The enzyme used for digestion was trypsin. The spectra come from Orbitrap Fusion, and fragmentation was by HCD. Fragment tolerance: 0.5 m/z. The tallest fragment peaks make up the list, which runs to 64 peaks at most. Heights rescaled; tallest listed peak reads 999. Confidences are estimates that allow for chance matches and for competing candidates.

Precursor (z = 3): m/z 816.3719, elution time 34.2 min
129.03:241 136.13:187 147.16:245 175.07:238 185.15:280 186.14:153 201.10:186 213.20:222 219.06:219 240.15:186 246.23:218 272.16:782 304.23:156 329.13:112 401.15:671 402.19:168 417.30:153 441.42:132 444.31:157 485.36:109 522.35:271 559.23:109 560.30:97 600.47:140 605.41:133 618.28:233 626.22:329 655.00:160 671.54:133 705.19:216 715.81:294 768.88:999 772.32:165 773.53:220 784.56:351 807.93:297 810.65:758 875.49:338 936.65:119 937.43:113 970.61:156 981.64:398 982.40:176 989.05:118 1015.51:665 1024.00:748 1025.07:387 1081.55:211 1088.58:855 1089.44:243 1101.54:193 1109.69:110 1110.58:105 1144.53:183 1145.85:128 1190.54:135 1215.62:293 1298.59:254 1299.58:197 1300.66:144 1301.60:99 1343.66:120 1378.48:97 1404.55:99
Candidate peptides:
1) REN[Deamidated]ELEEAVMSDRDTGAAAEPR (confidence 95%)
Modified residues: deamidation on N3; Formula: C97H159N31O41S; Theoretical neutral mass: 2446.1030 Da; Mass error: -3.7 ppm; Matched intensity: 37%; Neutral mass: 2446.094 Da; Order not shown by the fragments: N3-D12, D14-T15, G16-E20
Peak annotations: 1088.58 = b20 2+; 272.16 = y2; 810.65 = p-H2O 3+; 1024.00 = y19 2+ or b19 2+; 401.15 = y3 or b3; 626.22 = b5-NH3; 522.35 = y10 2+; 129.03 = a1; 175.07 = y1; 1081.55 = y20 2+; 201.10 = b3 2+ or y3 2+; 772.32 = y8 or b6; 444.31 = y9 2+; 671.54 = y7; 1145.85 = y21 2+; 559.23 = y16 3+ or b14 3+; 1404.55 = b12